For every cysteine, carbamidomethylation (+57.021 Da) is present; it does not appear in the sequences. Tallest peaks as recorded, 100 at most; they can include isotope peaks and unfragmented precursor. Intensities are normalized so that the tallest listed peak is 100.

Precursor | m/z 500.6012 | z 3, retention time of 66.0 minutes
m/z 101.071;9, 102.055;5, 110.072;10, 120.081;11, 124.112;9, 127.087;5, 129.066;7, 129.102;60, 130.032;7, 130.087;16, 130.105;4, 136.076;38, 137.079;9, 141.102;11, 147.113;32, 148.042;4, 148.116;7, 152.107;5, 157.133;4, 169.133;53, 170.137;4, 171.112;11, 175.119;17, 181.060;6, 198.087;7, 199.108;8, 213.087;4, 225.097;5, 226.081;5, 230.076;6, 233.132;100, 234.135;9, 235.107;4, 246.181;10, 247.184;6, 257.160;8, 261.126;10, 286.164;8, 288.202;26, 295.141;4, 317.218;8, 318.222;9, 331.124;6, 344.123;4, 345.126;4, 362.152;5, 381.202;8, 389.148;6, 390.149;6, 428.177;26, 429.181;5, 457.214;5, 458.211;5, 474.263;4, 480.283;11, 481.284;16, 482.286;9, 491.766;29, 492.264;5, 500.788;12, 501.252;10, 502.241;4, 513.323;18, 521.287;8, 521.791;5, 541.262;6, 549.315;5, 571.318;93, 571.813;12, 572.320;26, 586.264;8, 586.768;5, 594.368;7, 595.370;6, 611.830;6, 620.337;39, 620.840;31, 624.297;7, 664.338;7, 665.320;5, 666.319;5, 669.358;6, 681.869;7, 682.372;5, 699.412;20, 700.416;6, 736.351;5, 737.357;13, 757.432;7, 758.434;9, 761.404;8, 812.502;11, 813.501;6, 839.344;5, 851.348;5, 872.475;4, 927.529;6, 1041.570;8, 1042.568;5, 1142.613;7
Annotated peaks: 175.119: y1 | 288.202: y2 | 474.263: y4 | 571.318: y5 | 286.164: y5^2 | 699.412: y6 | 812.502: y7 | 927.529: y8 | 1041.570: y9 | 521.287: y9^2 | 1142.613: y10 | 571.813: y10^2 | 620.337: y11^2 | 261.126: b2 | 611.830: y11-NH3^2 | 624.297: b6-CH4SO | 233.132: a2 | 331.124: internal TND | 428.177: internal PTND | 541.262: internal PTNDL | 669.358: internal PTNDLK | 102.055: imm. E | 234.135: a2 M+1 | 429.181: internal PTND M+1 | 521.791: y9^2 M+1 | 572.320: y5 M+1 | 620.840: y11^2 M+1 | 700.416: y6 M+1 | 813.501: y7 M+1 | 1042.568: y9 M+1
Proposed sequence: M[+15.9949]IPTNDLKPGELR [99%]
Elemental formula: C64H110N18O21S
Precursor neutral mass: 1498.782 Da
Termini: one end was not made by the enzyme

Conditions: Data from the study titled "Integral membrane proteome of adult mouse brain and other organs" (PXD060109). Sample origin: Mus musculus. Sample conditions: genotype: wild type; material: kidney; extract: integral membrane fraction (carbonate-extracted); time: adult. Peptides were produced with trypsin as the protease.